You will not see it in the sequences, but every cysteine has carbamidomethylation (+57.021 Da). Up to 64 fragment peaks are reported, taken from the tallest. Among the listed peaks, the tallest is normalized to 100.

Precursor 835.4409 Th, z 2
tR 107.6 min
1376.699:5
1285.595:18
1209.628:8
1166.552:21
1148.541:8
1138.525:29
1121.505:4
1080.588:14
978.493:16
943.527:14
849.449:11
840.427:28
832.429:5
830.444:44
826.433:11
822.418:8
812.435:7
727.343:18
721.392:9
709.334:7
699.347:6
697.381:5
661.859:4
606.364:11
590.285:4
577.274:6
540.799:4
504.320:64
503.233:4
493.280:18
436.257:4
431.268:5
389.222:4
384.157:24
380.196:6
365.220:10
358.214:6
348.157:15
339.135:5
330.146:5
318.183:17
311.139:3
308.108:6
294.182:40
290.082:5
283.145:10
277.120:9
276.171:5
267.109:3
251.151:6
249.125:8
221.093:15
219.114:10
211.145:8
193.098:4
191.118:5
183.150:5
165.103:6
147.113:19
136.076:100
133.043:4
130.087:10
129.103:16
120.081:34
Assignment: EFALEHLPNDPLFK
Match confidence: 99%
Modifications: none
Chemical formula: C79H116N18O22
Error: +9.6 ppm
Matched intensity: 60%
Bond coverage: 9 of 13
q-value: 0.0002
Protein match: Citrate synthase (NEMVEDRAFT_v1g82156, A7RI62)
Protein positions: 330-343
Measured neutral mass: 1668.867 Da
Peak assignments:
120.08 Imm-F
129.10 y(1)-H2O
130.09 y(1)-NH3
147.11 y(1)
183.15 int(LP-CO)
191.12 int(FA-CO)
211.15 int(LP)
219.11 int(FA)
249.13 a(2)
251.15 int(HL)
267.11 int(EH)
276.17 y(2)-H2O
277.12 b(2)
294.18 y(2)
330.15 b(3)-H2O
348.16 b(3)
358.21 int(PLF)
380.20 int(LEH)
493.28 int(LEHL)
504.32 y(4)
540.80 y(9)^2+
590.29 b(5)
661.86 y(11)^2+
697.38 y(12)^2+
699.35 a(6)
709.33 b(6)-H2O
727.34 b(6)
812.44 y(7)-H2O
822.42 b(7)-H2O
826.43 parent-H2O^2+
830.44 y(7)
840.43 b(7)
943.53 y(8)
1080.59 y(9)
1148.54 b(10)-H2O
1166.55 b(10)
1209.63 y(10)
1376.70 b(12)

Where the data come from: The sample was obtained from Nematostella vectensis. The sample: material: whole polyps (3 females pooled); strain: North Carolina population; treatment: control (20 °C, normal conditions). Protease: trypsin. MS/MS on Q Exactive, fragmentation by HCD.